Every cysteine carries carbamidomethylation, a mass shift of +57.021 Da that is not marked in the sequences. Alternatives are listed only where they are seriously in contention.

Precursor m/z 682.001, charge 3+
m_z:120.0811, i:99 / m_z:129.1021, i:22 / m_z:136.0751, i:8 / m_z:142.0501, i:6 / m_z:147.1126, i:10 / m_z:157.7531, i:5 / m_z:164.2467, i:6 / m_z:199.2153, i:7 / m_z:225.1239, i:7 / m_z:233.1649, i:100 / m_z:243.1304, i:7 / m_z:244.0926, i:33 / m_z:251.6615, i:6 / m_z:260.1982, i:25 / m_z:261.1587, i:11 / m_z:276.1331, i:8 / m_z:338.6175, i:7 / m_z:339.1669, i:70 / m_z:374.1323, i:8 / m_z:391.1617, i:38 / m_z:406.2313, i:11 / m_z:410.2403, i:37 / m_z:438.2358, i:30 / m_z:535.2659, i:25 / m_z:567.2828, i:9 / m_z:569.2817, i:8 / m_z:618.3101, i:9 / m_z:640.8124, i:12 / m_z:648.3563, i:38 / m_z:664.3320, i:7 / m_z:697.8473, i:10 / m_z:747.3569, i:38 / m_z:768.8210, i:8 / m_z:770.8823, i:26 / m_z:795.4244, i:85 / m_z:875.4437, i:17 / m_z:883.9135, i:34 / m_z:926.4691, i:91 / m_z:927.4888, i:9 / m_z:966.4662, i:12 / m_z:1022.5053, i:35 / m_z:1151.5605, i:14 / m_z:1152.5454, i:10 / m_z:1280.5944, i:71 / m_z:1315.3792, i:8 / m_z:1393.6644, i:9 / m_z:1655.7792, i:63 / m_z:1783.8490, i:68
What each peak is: 147.1126 y1 +K, 260.1982 y2 +L, 618.3101 y5 +DNE, 747.3569 y6 +E, 875.4437 y7 +K, 438.2358 y7(2+), 1022.5053 y8 +F, 1151.5605 y9 +E, 1280.5944 y10 +E, 640.8124 y10(2+), 1393.6644 y11 +L, 770.8823 y12(2+) +F, 1783.8490 y14 +QD, 261.1587 b2 +LF, 1655.7792 b13, 129.1021 y1-H2O, 567.2828 y9-H2O(2+), 1152.5454 b9-NH3, 883.9135 b14-H2O(2+), 233.1649 a2, 244.0926 QD internal, 276.1331 FQ internal, 391.1617 FQD internal, 120.0811 imm F
Shortlist:
#1 LFQDFLEEFKEDNELK | firm, 99%
Matched intensity: 62%
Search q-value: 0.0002
Protein: DNA replication licensing factor MCM6 (LOC113495298, A0A7E5VN70)
Protein positions: 24-39
Organism: Trichoplusia ni
Order not shown by the fragments: L1-F2, Q3-D4, D12-N13

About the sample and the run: The study covers Spodoptera frugiperda and Trichoplusia ni. The sample: strain: High Five; material: cells; extract: tryptic peptides, high pH reversed-phase prefractionated; method: MaxQuant Andromeda peak list, HCD FTMS. Proteolytic enzyme: trypsin. The peak lists were processed by MaxQuant, which moves fragments of known charge to their 1+ m/z.